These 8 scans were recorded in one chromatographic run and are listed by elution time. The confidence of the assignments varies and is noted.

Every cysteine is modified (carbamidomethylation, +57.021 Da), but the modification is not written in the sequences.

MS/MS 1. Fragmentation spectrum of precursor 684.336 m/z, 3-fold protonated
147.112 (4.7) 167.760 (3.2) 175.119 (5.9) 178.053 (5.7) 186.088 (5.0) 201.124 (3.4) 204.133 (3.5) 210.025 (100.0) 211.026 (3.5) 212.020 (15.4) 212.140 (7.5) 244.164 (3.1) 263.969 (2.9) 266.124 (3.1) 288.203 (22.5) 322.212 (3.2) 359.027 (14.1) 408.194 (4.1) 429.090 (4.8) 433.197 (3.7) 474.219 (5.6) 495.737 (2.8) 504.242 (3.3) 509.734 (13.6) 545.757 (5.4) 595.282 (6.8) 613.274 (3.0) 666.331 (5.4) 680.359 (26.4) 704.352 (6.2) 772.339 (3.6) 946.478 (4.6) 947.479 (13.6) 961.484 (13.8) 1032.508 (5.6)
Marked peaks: {"y1": 147.11, "y2": 204.13, "y4": 433.20, "y5": 504.24, "y7": 704.35, "y10": 961.48, "y11": 1032.51, "b5": 595.28, "b8 2+": 474.22, "b9 2+": 509.73, "b7-H2O 2+": 408.19}
Candidates:
1) KDVHDTHNAASGLSLANDGK isolated at M+1	90%
Modified residues: none | Formula: C84H136N28O32

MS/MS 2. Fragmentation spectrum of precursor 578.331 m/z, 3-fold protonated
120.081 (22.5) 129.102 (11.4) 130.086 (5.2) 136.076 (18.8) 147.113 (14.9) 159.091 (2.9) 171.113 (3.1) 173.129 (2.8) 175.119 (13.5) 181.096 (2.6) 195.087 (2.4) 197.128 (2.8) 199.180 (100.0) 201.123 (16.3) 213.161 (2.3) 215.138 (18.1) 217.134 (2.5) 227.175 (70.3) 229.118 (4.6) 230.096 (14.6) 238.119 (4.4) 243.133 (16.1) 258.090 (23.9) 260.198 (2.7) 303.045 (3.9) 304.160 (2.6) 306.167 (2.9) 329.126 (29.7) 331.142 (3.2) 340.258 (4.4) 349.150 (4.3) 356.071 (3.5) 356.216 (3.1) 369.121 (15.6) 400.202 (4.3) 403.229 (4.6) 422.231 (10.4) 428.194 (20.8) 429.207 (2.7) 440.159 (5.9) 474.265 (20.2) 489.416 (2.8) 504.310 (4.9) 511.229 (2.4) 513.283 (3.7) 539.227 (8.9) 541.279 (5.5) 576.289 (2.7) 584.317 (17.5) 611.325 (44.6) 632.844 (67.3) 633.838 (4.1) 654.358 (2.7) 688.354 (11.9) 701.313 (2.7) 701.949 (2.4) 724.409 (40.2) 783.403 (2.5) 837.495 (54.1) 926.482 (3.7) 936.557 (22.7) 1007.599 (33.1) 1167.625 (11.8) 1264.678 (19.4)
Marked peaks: no ion series assigned
Candidates: not identified

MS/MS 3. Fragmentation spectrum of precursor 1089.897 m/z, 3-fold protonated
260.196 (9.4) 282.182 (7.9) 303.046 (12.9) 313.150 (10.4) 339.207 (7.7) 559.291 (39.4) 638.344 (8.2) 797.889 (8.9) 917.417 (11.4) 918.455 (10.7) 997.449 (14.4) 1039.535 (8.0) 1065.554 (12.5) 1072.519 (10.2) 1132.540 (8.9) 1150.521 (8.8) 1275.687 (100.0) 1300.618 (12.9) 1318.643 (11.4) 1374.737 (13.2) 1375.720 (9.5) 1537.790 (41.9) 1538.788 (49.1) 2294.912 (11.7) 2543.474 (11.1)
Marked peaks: {"y2": 260.20, "y8": 918.46, "y9": 1065.55, "y11": 1275.69, "y11 2+": 638.34, "y12": 1374.74, "y13": 1537.79, "b12": 1072.52, "b14": 1300.62, "y19-H2O 2+": 1039.54, "y30-H2O 2+": 1538.79}
Candidates:
1) GDTATGATKPATVETGATVYVPLFVETDDVIK isolated at M+1	60%
2) anything else	40%

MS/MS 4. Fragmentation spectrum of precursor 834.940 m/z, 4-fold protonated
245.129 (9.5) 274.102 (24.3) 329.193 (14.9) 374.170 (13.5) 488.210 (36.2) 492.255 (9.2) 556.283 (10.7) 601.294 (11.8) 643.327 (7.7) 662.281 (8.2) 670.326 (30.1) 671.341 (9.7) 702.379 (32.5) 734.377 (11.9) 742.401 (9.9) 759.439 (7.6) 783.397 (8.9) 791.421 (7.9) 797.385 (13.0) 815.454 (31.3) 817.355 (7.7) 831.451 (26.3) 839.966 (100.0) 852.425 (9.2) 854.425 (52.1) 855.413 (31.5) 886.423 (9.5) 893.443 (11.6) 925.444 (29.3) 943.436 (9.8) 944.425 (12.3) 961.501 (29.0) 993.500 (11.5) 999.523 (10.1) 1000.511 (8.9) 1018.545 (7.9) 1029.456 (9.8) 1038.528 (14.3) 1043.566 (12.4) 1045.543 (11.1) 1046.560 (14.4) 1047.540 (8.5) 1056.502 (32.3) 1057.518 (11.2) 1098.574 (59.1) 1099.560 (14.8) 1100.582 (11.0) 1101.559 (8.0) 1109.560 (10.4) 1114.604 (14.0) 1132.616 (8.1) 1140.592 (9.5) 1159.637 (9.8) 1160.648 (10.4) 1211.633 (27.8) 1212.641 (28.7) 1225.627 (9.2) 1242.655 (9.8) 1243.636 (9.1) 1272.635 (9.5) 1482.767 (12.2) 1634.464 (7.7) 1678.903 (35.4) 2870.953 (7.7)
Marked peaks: {"y3": 329.19, "y4": 492.26, "y6": 734.38, "y8": 961.50, "y9": 1098.57, "y10": 1211.63, "y15": 1678.90, "y15 2+": 839.97, "y18 2+": 1018.55, "y20 2+": 1140.59, "b3": 274.10, "b8": 783.40, "b9": 943.44, "b10": 1056.50, "y15-NH3 2+": 831.45, "int PFE": 374.17, "y10 isotope": 1212.64}
Candidates:
1) SADIKPGNCLPFEN[Deamidated]IPVGTIIHNIELYPGR isolated at M+1	45%
2) SADIKPGNCLPFENIPVGTIIHNIELYPGR isolated at M+2	45%
A deamidated peptide is hard to tell from a heavier isotope of the unmodified one.

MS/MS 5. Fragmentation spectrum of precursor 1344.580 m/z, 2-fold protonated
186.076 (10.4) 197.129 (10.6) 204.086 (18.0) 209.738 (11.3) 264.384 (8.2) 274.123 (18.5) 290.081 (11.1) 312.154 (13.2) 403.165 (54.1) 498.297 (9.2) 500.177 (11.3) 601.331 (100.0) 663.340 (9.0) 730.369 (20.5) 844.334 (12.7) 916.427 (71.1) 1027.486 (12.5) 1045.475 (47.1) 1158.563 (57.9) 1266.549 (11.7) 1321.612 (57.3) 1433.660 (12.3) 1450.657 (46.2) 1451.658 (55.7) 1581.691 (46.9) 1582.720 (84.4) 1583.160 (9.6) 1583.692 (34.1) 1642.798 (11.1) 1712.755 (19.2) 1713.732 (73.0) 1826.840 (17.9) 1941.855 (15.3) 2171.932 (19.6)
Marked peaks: {"y5": 601.33, "y6": 730.37, "y8": 916.43, "y9": 1045.48, "y10": 1158.56, "y11": 1321.61, "y12": 1450.66, "y13": 1581.69, "y14": 1712.76, "b2": 274.12, "b3": 403.17, "y9-H2O": 1027.49, "y12-NH3": 1433.66, "int CE": 290.08, "y12 isotope": 1451.66}
Candidates:
1) ICELDDDLMMEYLEGEEPTVER isolated at M+2	99%
Modified residues: only the fixed ones | Formula: C112H176N26O44S3

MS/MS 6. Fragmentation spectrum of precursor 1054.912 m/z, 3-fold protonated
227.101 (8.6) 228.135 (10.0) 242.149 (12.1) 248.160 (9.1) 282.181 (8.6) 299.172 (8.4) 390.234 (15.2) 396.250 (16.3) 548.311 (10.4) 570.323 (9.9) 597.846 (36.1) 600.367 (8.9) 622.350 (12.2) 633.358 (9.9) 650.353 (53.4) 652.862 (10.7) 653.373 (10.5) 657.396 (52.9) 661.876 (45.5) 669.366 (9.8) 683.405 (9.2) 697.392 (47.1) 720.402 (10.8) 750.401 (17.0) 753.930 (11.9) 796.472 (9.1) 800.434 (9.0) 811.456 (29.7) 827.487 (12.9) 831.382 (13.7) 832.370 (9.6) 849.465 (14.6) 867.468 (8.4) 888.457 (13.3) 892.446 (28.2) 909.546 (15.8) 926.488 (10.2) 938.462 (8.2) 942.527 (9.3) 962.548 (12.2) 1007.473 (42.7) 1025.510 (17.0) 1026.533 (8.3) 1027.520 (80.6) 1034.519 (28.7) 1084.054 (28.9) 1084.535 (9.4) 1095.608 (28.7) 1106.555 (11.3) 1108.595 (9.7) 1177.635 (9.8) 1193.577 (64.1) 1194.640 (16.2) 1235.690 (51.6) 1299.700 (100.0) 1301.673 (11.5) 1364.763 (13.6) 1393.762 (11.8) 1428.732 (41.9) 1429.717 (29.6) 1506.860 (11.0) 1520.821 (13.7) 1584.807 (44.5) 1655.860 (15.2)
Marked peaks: {"y2": 248.16, "y4": 390.23, "y6": 600.37, "y7": 657.40, "y9": 827.49, "y13": 1299.70, "y13 2+": 650.35, "y14": 1428.73, "y16": 1584.81, "y17": 1655.86, "y24 2+": 1177.64, "b9": 909.55, "b10": 1095.61, "b10 2+": 548.31, "b11 2+": 597.85, "b12 2+": 633.36, "b13 2+": 661.88, "b14": 1393.76, "b14 2+": 697.39, "b15": 1506.86, "b15 2+": 753.93, "y13-CH4SO": 1235.69, "y16-CH4SO": 1520.82, "b13-H2O 2+": 652.86, "b13-NH3 2+": 653.37, "int EP": 227.10, "int VAG": 228.14, "int GAL": 242.15, "int PLA": 282.18, "int VAGA": 299.17}
Candidates:
1) ELGVKPLATWVAGALAGVEPEVM[Oxidation]GLGPIAATK isolated at M+1	98%
Modified residues: oxidation on M23 | Formula: C144H237N35O42S

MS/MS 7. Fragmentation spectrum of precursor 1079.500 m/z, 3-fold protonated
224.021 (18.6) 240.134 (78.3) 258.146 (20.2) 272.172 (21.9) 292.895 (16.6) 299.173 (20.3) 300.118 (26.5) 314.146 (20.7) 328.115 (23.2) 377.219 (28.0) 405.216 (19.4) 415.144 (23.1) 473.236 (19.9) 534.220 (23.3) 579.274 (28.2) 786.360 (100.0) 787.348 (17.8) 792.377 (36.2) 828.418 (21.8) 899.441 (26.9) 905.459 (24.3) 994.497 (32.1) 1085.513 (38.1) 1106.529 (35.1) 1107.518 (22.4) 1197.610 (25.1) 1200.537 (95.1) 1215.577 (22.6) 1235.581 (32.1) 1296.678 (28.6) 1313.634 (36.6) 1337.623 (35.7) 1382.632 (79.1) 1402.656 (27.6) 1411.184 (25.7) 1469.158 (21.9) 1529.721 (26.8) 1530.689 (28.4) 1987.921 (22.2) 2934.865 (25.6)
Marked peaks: {"y5": 579.27, "y7": 792.38, "y8": 905.46, "y10": 1106.53, "y11": 1235.58, "y12": 1382.63, "y13": 1529.72, "y23 2+": 1337.62, "y24 2+": 1411.18, "b3": 300.12, "b4": 415.14, "y24-NH3 2+": 1402.66, "int PDD": 328.12}
Candidates:
1) SPDDFDEETLTTINKFFENSLNVSETSR isolated at M+1	85%
2) anything else	15%
Modified residues: none | Formula: C139H211N35O54

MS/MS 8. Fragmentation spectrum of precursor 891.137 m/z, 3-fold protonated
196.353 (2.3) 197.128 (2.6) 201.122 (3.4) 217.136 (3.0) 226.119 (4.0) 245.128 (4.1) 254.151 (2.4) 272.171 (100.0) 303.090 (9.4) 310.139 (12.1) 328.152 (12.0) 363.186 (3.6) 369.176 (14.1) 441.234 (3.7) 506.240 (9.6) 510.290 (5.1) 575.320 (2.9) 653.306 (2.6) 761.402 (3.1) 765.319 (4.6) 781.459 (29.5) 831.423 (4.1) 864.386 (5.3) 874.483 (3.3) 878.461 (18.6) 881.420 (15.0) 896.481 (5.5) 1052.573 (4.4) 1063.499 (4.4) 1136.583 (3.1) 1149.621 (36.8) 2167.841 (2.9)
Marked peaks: {"y2": 272.17, "y7": 781.46, "y8": 896.48, "y10": 1052.57, "y11": 1149.62, "y11 2+": 575.32, "b13 2+": 761.40, "int VP": 197.13, "int PGV": 254.15, "int PGVD": 369.18, "int PAILD": 510.29}
Candidates:
1) KIPYFDFEVPTALPGVDPAILDPR isolated at M+1	60%
2) anything else	40%

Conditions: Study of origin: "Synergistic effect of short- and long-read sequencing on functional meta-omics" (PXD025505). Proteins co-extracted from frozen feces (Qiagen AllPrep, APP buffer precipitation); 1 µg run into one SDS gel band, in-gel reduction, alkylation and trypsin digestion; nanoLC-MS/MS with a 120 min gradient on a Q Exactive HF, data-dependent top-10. Digestion: trypsin. Instrument: Q Exactive HF.